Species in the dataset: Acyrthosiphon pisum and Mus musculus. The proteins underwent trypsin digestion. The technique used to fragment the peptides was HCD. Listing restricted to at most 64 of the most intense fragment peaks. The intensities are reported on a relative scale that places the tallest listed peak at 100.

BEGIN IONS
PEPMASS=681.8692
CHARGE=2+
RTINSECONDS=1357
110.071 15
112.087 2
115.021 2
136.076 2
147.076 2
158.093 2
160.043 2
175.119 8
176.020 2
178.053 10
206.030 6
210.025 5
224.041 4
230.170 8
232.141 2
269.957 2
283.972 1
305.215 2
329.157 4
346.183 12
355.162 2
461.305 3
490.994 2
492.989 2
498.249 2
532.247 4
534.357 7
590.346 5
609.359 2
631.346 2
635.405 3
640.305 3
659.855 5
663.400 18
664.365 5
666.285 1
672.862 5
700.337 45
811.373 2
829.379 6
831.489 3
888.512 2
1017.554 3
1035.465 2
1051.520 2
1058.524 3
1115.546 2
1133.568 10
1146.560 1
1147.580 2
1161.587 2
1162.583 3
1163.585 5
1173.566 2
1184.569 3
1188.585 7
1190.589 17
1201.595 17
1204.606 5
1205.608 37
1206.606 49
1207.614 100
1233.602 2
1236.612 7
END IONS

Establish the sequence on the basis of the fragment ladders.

A neutral mass of 1361.724 Da follows from the precursor at m/z 681.8692 with charge 2+.

y series (read from the C-terminus; start 19.018, water plus a proton):
y1 175.119: +156.101 = R
y2 232.141: +57.022 = G
y3 346.183: +114.042 = N
y ion 532.247: +186.064 = a gap that may be W, or A + D, or E + G (this step gives no order)
y ion 700.337: +168.090 = a gap that may be A + P (this step gives no order)
y ion 829.379: +129.042 = E
Last y ion to MH+: 533.35 = a gap that may be K(+304.21) + T (this step gives no order)

b-ion ladder, read starting at the N-terminus, from a single proton (1.007):
b2 534.357: +533.350 = a gap that may be K(+304.21) + T (this step gives no order)
b3 663.400: +129.043 = E
b5 831.489: +168.089 = a gap that may be A + P (this step gives no order)
b6 888.512: +57.023 = G
b7 1017.554: +129.042 = E
How far from the last b ion to MH+ minus water? 327.17 = unidentified residues

Reading, N- to C-terminus: {533.350}E{168.089}GENGR (unresolved stretches are given as masses).

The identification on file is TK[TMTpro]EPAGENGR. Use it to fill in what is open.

TK[TMTpro] weighs 533.350, for the gap of 533.350.
PA weighs 168.090, for the gap of 168.089.
The whole peptide comes to 1361.722 Da, against 1361.724 measured.

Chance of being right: 99%
Fragment ions: 175.119 -> y1, 232.141 -> y2, 346.183 -> y3, 532.247 -> y5, 700.337 -> y7, 829.379 -> y8, 631.346 -> y9^2, 534.357 -> b2, 663.400 -> b3, 831.489 -> b5, 888.512 -> b6, 1017.554 -> b7, 158.093 -> y1-17, 329.157 -> y3-17, 811.373 -> y8-18, 635.405 -> a3, 672.862 -> parent-18^2, 355.162 -> internal EPAG, 112.087 -> imm R-17, 305.215 -> whole tag